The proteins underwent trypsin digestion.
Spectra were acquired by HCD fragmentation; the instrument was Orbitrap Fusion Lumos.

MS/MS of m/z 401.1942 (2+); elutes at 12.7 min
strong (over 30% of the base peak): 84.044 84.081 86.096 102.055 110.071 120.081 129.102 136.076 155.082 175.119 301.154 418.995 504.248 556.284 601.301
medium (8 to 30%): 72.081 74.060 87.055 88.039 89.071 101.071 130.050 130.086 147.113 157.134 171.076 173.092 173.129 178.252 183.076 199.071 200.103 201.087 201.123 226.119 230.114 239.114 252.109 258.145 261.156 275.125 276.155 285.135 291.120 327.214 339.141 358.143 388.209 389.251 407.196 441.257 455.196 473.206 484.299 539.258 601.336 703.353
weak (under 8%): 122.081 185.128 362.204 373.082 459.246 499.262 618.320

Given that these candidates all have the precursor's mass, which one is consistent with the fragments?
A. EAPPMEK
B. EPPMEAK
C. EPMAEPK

A = EAPPMEK.

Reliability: 0.99
Marked peaks:
- 84.044: E-H2O immonium
- 84.081: K-NH3 immonium
- 102.055: a1
- 129.102: y1-H2O
- 130.086: y1-NH3
- 147.113: y1
- 173.092: a2
- 183.076: b2-H2O
- 201.087: b2
- 258.145: y2-H2O
- 276.155: y2
- 301.154: y5 2+
- 358.143: PME internal
- 407.196: y3
- 455.196: PPME internal
- 504.248: y4
- 601.301: y5